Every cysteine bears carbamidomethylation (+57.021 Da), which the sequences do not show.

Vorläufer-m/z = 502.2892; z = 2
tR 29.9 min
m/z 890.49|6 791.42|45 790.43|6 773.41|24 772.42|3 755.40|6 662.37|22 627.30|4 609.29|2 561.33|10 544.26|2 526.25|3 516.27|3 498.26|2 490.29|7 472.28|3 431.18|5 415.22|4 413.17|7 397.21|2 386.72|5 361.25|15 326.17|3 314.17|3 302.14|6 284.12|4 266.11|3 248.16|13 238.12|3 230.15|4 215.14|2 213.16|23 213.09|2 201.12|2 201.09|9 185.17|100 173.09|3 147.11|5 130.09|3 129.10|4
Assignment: LVQ(deam)TAELTK
Reliability: 0.99
Molecular formula: C44H78N10O16
Theoretical neutral mass: 1002.5597 Da
Precursor error: +4.1 ppm
Backbone bonds with an ion: 8 of 8
Peaks accounted for: 129.10 y1-H2O | 130.09 y1-NH3 | 147.11 y1 | 173.09 internal-TA | 185.17 a2 | 201.09 internal-AE | 213.16 b2 | 215.14 internal-LT | 230.15 y2-H2O | 248.16 y2 | 284.12 internal-Q(deam)TA-H2O | 302.14 internal-Q(deam)TA | 314.17 internal-AEL | 361.25 y3 | 415.22 internal-TAEL | 431.18 internal-Q(deam)TAE | 472.28 y4-H2O | 490.29 y4 | 561.33 y5 | 662.37 y6 | 773.41 y7-H2O | 791.42 y7 | 890.49 y8

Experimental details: The biological material was derived from Homo sapiens. Protease for the digest: trypsin. Fragmentation: HCD.